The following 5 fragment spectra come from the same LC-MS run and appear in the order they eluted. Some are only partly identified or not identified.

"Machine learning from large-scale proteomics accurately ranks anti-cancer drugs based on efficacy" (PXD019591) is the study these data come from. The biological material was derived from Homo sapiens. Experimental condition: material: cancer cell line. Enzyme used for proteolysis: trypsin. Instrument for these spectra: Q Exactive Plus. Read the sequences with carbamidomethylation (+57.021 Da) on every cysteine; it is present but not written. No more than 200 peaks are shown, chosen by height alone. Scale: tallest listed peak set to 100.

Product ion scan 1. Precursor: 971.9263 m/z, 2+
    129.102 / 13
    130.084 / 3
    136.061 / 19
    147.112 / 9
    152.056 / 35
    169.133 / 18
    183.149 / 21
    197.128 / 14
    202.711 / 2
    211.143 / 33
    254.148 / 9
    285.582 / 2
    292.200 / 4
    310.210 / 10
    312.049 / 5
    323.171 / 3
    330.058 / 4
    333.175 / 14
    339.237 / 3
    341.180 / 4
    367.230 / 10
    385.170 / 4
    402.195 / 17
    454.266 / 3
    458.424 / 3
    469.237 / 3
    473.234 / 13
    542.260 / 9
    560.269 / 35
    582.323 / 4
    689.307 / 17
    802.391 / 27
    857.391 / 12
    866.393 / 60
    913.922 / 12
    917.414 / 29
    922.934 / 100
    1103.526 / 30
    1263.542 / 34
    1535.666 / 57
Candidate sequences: {"LPVGSQCSVDLESAS(ph)GEK": "probable, 95%"}
Chemical formula: C76H128N21O34PS
Cleavages seen: 7 of 17
Source protein: Tenascin (TNC, P24821)
Organism: Homo sapiens
Peak identities:
  129.10 y1-H2O
  130.08 y1-NH3
  147.11 y1
  169.13 PV-CO internal
  183.15 a2
  197.13 PV internal
  211.14 b2
  254.15 PVG internal
  292.20 b3-H2O
  310.21 b3
  333.18 y3
  339.24 a4
  341.18 PVGS internal
  367.23 b4
  402.20 y4-H3PO4
  454.27 b5
  469.24 PVGSQ internal
  473.23 y5-H3PO4
  560.27 y6-H3PO4
  582.32 b6
  689.31 y7-H3PO4
  802.39 y8-H3PO4
  866.39 y17-H3PO4(2+)
  917.41 y9-H3PO4
  922.93 prec-H3PO4(2+)
  1103.53 y11-H3PO4
  1263.54 y12-H3PO4
  1535.67 y15-H3PO4

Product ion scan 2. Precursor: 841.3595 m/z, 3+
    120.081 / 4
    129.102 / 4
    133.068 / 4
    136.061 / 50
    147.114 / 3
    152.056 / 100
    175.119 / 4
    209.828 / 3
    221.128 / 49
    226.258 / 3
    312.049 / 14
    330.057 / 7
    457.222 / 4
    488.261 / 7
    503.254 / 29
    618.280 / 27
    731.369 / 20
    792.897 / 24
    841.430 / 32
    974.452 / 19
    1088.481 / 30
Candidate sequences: {"TFPLAHS(ph)PQAECEDQLDAQER": "probable, 85%"}
Chemical formula: C102H157N30O41PS
Cleavages seen: 5 of 20
Source protein: KAT8 regulatory NSL complex subunit 1 (KANSL1, Q7Z3B3)
Organism: Homo sapiens
Peak identities:
  120.08 imm. F
  175.12 y1
  221.13 a2
  503.25 y4
  618.28 y5
  731.37 y6
  974.45 y8
  1088.48 y19-H3PO4(2+)

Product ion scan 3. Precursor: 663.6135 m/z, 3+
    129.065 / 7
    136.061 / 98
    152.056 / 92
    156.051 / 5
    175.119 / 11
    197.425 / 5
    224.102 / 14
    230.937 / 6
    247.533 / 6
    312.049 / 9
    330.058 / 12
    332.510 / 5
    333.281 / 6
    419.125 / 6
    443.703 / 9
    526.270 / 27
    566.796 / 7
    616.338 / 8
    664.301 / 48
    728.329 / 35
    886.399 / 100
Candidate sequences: {"SSS(ph)M(ox)SSIDLVSASDDVHR": "unlikely, 15%", "SSSM(ox)S(ph)SIDLVSASDDVHR": "unlikely, 15%", "SSSM(ox)SS(ph)IDLVSASDDVHR": "unlikely, 10%", "SS(ph)SM(ox)SSIDLVSASDDVHR": "unlikely, 10%"}
The fragments leave the site open.
Peak identities (best match):
  175.12 y1
  443.70 y8(2+)
  526.27 y4
  728.33 y6
  886.40 y8

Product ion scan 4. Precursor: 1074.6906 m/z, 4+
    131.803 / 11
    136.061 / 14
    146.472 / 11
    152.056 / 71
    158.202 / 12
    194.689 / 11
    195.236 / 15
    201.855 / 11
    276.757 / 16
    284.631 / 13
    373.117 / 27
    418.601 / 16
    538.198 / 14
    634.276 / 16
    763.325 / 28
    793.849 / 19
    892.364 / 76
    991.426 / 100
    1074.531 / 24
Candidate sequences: {"LSSSEETESTQCCPGSPVAQTES(ph)PCDLSSIVEEENTDR": "unlikely, 15%", "LSSSEETESTQCCPGS(ph)PVAQTESPCDLSSIVEEENTDR": "unlikely, 15%", "LSSSEETESTQCCPGSPVAQTESPCDLS(ph)SIVEEENTDR": "unlikely, 10%"}
The fragments leave the site open.
Peak identities (best match):
  373.12 PCD internal
  634.28 y5
  763.33 y6
  892.36 y7
  991.43 y8

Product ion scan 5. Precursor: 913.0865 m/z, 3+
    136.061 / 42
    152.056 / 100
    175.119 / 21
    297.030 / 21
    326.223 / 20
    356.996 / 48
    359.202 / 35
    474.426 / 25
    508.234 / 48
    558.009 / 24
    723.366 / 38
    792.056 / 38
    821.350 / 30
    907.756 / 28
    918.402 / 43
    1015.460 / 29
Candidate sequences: {"T(ph)PGVLLPGAGGAAGFGMTSPPPPTS(ph)PSR": "unlikely, 25%", "TPGVLLPGAGGAAGFGMTS(ph)PPPPTS(ph)PSR": "unlikely, 15%", "TPGVLLPGAGGAAGFGMT(ph)SPPPPTS(ph)PSR": "unlikely, 10%"}
The fragments leave the site open.
Peak identities (best match):
  175.12 y1
  359.20 y3
  508.23 y9(2+)
  723.37 y7-H3PO4
  821.35 y7
  918.40 y8
  1015.46 y9